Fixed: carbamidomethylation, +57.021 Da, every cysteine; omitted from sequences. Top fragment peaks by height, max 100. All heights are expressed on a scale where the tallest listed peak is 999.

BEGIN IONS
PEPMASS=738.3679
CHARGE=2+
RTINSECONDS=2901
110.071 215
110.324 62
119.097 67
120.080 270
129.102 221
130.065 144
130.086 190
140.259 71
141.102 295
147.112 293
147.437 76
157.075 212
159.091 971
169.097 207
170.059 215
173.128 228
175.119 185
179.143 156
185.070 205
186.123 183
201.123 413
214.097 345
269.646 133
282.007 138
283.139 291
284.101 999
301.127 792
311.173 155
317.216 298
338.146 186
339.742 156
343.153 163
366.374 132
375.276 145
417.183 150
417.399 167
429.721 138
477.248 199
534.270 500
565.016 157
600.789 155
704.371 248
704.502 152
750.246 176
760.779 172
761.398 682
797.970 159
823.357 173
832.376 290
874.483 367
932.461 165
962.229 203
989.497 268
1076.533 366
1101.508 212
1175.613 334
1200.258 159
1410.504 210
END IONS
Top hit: WNVSDLGGLGCGLK
How sure: 99%
Mods: only the fixed ones | Chemical formula: C64H102N18O20S | Error: -1.8 ppm | Intensity explained: 46% | Order not fixed by the main ion series: W1-N2, G8-L9, G12-L13
Fragment ions: {"b2-17": 284.101, "imm(W)": 159.091, "b2": 301.127, "y8": 761.398, "y5": 534.270, "y9": 874.483, "y11": 1076.533, "y12": 1175.613, "y3": 317.216, "y1": 147.112, "y10": 989.497, "y7": 704.371, "y1-18": 129.102, "y4": 477.248, "y1-17": 130.086}

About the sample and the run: Conditions of this sample: run type: standard. The technique used to fragment the peptides was HCD. Material: synthetic peptides.